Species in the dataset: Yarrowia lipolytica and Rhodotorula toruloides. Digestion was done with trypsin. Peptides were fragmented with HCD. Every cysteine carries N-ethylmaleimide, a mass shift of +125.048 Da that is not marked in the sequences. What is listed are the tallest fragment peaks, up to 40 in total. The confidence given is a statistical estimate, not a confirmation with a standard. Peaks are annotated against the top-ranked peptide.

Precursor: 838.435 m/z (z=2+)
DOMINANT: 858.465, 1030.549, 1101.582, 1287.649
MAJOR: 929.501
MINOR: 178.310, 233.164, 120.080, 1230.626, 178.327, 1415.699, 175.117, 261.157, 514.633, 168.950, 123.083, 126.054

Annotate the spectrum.
175.117 [y(1)]; 858.465 [y(8)]; 929.501 [y(9)]; 1030.549 [y(10)]; 1101.582 [y(11)]; 1230.626 [y(12)]; 1287.649 [y(13)]; 1415.699 [y(14)]; 261.157 [b(2)]; 233.164 [a(2)]; 120.080 [F immonium]

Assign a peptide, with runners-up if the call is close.
FLQGEATAPTDVSAIR
How sure: very high, 99%

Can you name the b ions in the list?
b2.

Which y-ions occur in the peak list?
y1, y8, y9, y10, y11, y12, y13 and y14.